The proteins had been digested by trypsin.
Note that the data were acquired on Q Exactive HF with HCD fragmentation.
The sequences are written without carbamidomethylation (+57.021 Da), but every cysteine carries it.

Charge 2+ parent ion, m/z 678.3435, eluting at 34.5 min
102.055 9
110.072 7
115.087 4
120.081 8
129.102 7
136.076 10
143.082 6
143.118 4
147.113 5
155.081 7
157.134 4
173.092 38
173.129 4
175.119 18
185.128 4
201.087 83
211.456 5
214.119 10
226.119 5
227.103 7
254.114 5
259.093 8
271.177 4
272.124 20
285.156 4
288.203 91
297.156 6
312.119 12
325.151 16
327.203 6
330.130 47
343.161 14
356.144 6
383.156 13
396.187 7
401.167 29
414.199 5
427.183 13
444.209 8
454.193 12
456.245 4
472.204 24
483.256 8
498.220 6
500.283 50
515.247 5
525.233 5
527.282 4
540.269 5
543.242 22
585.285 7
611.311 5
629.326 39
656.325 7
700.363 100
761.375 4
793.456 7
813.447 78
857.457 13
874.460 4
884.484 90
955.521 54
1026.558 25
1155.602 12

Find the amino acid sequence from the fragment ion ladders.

With m/z 678.3435 and charge 2+, the precursor has a neutral mass of 1354.672 Da.

y-ion series, C-terminus onward, starting at 19.018 (water plus a proton):
y1 175.119: +156.101 = R
y2 288.203: +113.084 = L/I
y4 500.283: +212.080 = a gap, perhaps D + P
y5 629.326: +129.043 = E
y6 700.363: +71.037 = A
y7 813.447: +113.084 = L/I
y8 884.484: +71.037 = A
y9 955.521: +71.037 = A
y10 1026.558: +71.037 = A
y11 1155.602: +129.044 = E
Whole peptide (MH+) minus the last y ion: 200.08 = a gap, perhaps A + E

b series from the N-terminal end, starting value H+ (1.007):
b2 201.087: +200.080 = a gap, perhaps A + E
b3 330.130: +129.043 = E
b4 401.167: +71.037 = A
b5 472.204: +71.037 = A
b6 543.242: +71.038 = A
b7 656.325: +113.083 = L/I

Partial sequence: <200.080>EAAALAE<212.080>LR. Mass does not tell L from I, so L stands for either.

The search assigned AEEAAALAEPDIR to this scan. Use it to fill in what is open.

Gap 200.080 -> AE (200.080)
Gap 212.080 -> PD (212.080)
The peptide's calculated mass is 1354.673 Da.

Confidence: 99%
Labelled peaks:
102.055	imm(E)
115.087	int(AA-CO)
143.082	int(AA)
157.134	int(AL-CO)
173.092	a2
175.119	y1
185.128	int(AL)
201.087	b2
214.119	int(AAA)
227.103	int(EP)
254.114	int(EAA-H2O)
259.093	int(EE)
271.177	y2-NH3
272.124	int(EAA)
288.203	y2
312.119	b3-H2O
327.203	int(AAAL)
330.130	b3
343.161	int(EAAA)
383.156	b4-H2O
401.167	b4
444.209	a5
454.193	b5-H2O
472.204	b5
483.256	y4-NH3
500.283	y4
515.247	a6
525.233	b6-H2O
543.242	b6
611.311	y5-H2O
629.326	y5
656.325	b7
700.363	y6
813.447	y7
884.484	y8
955.521	y9
1026.558	y10
1155.602	y11